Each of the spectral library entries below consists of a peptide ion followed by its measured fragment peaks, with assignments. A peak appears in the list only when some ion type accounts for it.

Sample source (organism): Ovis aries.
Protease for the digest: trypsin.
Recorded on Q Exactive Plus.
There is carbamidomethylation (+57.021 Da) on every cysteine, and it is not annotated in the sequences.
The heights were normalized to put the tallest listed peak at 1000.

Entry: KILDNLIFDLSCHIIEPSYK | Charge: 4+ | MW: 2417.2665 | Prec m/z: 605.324
[201.12, 151] <internal LS>
[235.11, 125] <internal FD-CO>
[263.10, 160] <internal FD>
[310.18, 224] <y2>
[343.16, 229] <internal LDN>
[376.18, 122] <internal IFD>
[456.24, 203] <internal ILDN>
[470.30, 139] <b4>
[476.25, 135] <y4-H2O>
[494.26, 1000] <y4>
[498.21, 119] <internal LSCH>
[567.31, 484] <b5-NH3>
[584.34, 364] <b5>
[617.30, 152] <y10^2+>
[623.30, 169] <y5>
[669.43, 248] <a6>
[679.41, 118] <b6-H2O>
[680.40, 316] <b6-NH3>
[697.42, 831] <b6>
[731.35, 113] <y12^2+>
[736.39, 388] <y6>
[804.89, 199] <y13^2+>
[810.50, 138] <b7>
[849.47, 229] <y7>
[1233.58, 127] <y10>
END
ID confidence: 0.99